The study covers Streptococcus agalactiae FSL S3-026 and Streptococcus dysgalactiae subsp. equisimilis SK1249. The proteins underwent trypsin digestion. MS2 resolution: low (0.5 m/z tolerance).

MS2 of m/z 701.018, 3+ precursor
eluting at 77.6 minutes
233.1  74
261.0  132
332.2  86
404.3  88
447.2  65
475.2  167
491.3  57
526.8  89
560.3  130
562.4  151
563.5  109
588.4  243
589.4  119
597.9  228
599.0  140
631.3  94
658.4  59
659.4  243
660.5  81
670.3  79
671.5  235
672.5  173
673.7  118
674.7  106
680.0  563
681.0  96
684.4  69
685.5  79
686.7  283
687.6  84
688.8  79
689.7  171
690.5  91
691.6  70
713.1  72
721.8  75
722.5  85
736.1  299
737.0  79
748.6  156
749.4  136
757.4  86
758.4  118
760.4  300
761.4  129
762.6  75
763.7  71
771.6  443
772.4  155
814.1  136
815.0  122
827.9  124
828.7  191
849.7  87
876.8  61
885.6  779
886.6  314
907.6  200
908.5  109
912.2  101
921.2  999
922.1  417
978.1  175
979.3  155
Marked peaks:
* 404.3 = y(4)
* 475.2 = y(5) +A
* 588.4 = y(6) +L
* 659.4 = y(7) +A
* 760.4 = y(8) +T
* 907.6 = y(9) +F
* 686.7 = y(14) 2+
* 736.1 = y(15) 2+ +V
* 771.6 = y(16) 2+ +A
* 827.9 = y(17) 2+ +L
* 885.6 = y(18) 2+ +D
* 921.2 = y(19) 2+ +A
* 332.2 = b(3) +M(+15.99)LA
* 447.2 = b(4) +D
* 560.3 = b(5) +L
* 631.3 = b(6) +A
* 526.8 = b(10) 2+
* 562.4 = b(11) 2+ +A
* 597.9 = b(12) 2+ +A
* 671.5 = b(13) 2+ +F
* 721.8 = b(14) 2+ +T
* 757.4 = b(15) 2+ +A
* 814.1 = b(16) 2+ +L
* 849.7 = b(17) 2+ +A
* 748.6 = b(15)-H2O 2+
* 233.1 = a(2)
* 589.4 = y(6) isotope
* 660.5 = y(7) isotope
* 761.4 = y(8) isotope
* 908.5 = y(9) isotope
Likeliest peptide: M(+15.99)LADLAVNDAAAFTALADAAK, carrying a sodium ion in place of a proton (+21.982 Da) at an undetermined site (prob. 90%)
Source protein: Large ribosomal subunit protein bL20 (rplT, P66110)
Location: 94-114
Observed mass: 2100.032 Da